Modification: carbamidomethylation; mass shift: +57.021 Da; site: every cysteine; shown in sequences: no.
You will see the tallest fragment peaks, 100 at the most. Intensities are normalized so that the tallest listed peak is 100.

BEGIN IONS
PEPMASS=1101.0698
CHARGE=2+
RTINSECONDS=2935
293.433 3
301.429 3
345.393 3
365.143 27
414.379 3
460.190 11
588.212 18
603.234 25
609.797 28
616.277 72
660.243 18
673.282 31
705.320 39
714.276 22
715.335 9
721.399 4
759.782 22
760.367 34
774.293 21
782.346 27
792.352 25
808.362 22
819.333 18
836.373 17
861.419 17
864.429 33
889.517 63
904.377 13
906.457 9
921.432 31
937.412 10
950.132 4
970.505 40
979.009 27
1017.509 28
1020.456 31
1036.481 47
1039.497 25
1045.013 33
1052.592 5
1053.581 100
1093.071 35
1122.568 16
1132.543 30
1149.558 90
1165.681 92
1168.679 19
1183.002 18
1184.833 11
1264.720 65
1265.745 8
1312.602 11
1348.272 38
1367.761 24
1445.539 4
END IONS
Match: LMNEQGYTVLYPNTVIFAK
Chance of being right: 0.90
Mods: none
Molecular formula: C102H157N23O29S
Cleavages seen: 7 of 18
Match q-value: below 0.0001
Protein match: Hypothetical lipoprotein (Fjoh_3705, A5FDK5)
Location: 117-135
Species: Flavobacterium johnsoniae
Residues the ladder does not order: L1-M2, N3-Q5, G6-Y7, P12-K19
Peak annotations:
y_10: 1165.681
b_10: 1149.558
b_5: 616.277
y_11: 1264.720
y_8: 889.517
b_9: 1036.481
y_17-17^2: 970.505
b_10-17: 1132.543
y_17^2: 979.009
b_7-17: 819.333
b_7: 836.373
b_11: 1312.602
b_8: 937.412
y_9: 1052.592

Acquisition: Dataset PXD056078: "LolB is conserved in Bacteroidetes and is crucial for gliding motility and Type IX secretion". Biological source: Flavobacterium johnsoniae. The peptides come from proteins digested with trypsin. Tandem mass spectra were obtained on timsTOF Pro.